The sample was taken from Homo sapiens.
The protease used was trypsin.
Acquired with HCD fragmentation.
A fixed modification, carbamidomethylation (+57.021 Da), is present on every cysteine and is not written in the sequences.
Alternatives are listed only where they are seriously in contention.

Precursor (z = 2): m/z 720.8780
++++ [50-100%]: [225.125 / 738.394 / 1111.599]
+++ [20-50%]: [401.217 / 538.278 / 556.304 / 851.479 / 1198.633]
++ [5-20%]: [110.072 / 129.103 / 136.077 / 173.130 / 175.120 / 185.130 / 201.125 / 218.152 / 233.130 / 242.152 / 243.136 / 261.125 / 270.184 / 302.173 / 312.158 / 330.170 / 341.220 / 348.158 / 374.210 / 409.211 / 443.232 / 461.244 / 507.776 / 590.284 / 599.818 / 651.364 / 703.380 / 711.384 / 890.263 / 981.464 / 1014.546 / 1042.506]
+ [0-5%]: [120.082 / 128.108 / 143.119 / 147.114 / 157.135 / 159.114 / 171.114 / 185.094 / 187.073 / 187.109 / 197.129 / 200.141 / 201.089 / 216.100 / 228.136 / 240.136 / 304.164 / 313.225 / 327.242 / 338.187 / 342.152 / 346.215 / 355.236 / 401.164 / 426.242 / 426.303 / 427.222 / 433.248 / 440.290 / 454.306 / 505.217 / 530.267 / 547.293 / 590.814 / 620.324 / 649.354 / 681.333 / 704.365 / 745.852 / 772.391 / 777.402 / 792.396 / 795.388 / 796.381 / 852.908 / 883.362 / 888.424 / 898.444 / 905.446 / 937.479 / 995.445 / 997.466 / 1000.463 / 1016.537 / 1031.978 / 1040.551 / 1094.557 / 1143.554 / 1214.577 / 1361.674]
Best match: [+42.0106]-TVSPYISIHPER, probability 99%
Elemental formula: C65H101N17O20; Calculated mass: 1439.7409 Da; Precursor mass error: +0.4 ppm; Observed mass: 1439.741 Da
Explained peaks: 110.072 = imm. H, 136.077 = imm. Y, 159.114 = int. VS-CO, 173.130 = int. IS-CO, 175.120 = y1+, 185.094 = int. SP, 187.109 = int. VS, 201.125 = int. IS, 225.125 = b2-H2O+, 233.130 = int. PY-CO, 243.136 = b2+, 261.125 = int. PY, 302.173 = a3+, 304.164 = y2+, 312.158 = b3-H2O+, 330.170 = b3+, 338.187 = int. SIH, 348.158 = int. SPY, 374.210 = int. PYI, 401.217 = y3+, 409.211 = b4-H2O+, 426.242 = y7++, 427.222 = b4+, 461.244 = int. SPYI, 507.776 = y8++, 538.278 = y4+, 547.293 = y9-H2O++, 556.304 = y9++, 590.284 = b5+, 590.814 = y10-H2O++, 599.818 = y10++, 649.354 = y11++, 651.364 = y5+, 711.384 = int. PYISIH, 738.394 = y6+, 772.391 = b7-H2O+, 851.479 = y7+, 1014.546 = y8+, 1040.551 = b9+, 1111.599 = y9+, 1198.633 = y10+